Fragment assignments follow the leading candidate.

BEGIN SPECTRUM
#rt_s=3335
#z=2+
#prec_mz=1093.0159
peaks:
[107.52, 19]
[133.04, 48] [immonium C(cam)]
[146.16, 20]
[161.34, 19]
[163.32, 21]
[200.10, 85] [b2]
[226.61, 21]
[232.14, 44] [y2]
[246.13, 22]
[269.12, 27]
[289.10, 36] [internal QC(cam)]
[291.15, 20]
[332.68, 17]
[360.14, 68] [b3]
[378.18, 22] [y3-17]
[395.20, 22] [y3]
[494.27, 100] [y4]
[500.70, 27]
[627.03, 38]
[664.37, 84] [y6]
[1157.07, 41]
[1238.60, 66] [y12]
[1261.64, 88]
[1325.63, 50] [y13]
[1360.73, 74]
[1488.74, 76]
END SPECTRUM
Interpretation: AQC(cam)LC(cam)GAVSGGEM(ox)ALGIVYGR
Reliability: probable
Next best: none close
Modifications: carbamidomethylation on C3, carbamidomethylation on C5 and oxidation on M13
Theoretical neutral mass: 2184.0126 Da
Precursor mass error: +2.1 ppm
Intensity explained: 54%
Cleavages seen: 8 of 20
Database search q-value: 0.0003
Protein match: C_GCAxxG_C_C family protein (TPE_0928, S6A892)
Protein positions: 60-80

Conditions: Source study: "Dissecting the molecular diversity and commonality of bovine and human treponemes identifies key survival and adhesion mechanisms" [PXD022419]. Conditions of this sample: organism: Treponema pedis; material: cell pellet. Protease for the digest: trypsin. The spectra were recorded on Q Exactive.